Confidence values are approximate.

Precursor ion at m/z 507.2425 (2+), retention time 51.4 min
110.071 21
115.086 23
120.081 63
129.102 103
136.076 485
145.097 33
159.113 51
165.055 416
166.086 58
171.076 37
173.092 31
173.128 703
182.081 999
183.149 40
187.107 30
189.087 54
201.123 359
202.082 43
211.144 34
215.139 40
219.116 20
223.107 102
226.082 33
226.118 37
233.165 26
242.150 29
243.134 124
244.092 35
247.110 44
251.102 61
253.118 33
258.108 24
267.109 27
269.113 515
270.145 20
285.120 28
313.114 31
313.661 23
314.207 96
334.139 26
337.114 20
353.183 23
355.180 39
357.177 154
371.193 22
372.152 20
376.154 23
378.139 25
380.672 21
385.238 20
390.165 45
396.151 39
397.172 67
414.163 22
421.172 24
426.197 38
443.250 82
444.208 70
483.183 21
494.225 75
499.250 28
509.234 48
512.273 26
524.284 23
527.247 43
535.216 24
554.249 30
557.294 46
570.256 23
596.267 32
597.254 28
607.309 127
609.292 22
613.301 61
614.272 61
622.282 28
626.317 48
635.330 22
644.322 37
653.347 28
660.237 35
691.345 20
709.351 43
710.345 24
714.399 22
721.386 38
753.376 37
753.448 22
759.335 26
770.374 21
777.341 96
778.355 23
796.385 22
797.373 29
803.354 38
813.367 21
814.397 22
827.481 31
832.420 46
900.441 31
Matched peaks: 182.081 y1 +Y, 269.113 y2 +S, 813.367 y7, 201.123 b2 +TV, 314.207 b3 +L, 443.250 b4 +E, 557.294 b5 +N, 644.322 b6 +S, 251.102 y2-H2O, 626.317 b6-H2O, 814.397 b8-H2O, 173.128 a2, 171.076 ST-H2O internal, 189.087 ST internal, 202.082 NS internal, 215.139 LE-CO internal, 226.082 EN-H2O internal, 243.134 LE internal, 244.092 EN internal, 357.177 LEN internal, 444.208 LENS internal, 136.076 Y immonium
Peptide candidates: {"TVLENSTSY": "very strong"}
Elemental formula: C43H68N10O18 | Calculated monoisotopic mass: 1012.4713 Da | Error: -0.8 ppm | Explained intensity: 56% | Protein match: Acid ceramidase (ASAH1, Q13510) | Organism: Homo sapiens

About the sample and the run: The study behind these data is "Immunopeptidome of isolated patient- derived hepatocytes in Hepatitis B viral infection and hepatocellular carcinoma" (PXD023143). This sample is of Homo sapiens origin. Sample details: extract: HLA-I bound peptides (immunoprecipitation). The samples were not digested with a protease. Acquisition details: instrument Orbitrap Fusion Lumos, fragmentation HCD.